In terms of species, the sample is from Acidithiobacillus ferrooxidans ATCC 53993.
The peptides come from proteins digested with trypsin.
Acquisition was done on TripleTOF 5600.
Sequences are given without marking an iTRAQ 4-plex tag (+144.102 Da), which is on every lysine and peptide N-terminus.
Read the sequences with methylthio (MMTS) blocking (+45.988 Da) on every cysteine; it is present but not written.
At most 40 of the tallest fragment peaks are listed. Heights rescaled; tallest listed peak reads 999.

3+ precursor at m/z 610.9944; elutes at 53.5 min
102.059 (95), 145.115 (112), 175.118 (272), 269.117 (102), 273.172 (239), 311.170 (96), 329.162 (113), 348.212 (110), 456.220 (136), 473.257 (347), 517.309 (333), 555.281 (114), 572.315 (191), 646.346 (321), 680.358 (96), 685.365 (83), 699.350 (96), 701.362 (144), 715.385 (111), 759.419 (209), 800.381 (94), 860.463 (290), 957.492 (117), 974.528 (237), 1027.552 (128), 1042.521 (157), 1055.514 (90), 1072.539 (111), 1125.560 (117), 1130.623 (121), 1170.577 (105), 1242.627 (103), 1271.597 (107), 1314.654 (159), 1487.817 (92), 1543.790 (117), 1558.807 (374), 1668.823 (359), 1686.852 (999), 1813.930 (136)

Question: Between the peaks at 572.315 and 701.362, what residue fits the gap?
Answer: That is a gap of 129.047, so it matches glutamate (E) (residue mass 129.043).

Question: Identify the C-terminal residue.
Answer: R (arginine).

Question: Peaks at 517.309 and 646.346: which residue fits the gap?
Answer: The spacing of 129.037 matches glutamate (E), whose residue mass is 129.043.

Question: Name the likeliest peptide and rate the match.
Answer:
1. QAEVERNTLETQIR (0.99)

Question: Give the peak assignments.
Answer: 175.118 = y1, 273.172 = b1, 456.220 = b3-17, 473.257 = b3, 517.309 = y4, 555.281 = b4-17, 572.315 = b4, 646.346 = y5, 699.350 = b11-18(2+), 701.362 = b5, 957.492 = y8-17, 974.528 = y8, 1055.514 = b8-17, 1072.539 = b8, 1130.623 = y9, 1242.627 = y10-17, 1314.654 = b10, 1543.790 = b12, 1558.807 = y13

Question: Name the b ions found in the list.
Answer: b1, b3, b4, b5, b8, b10 and b12.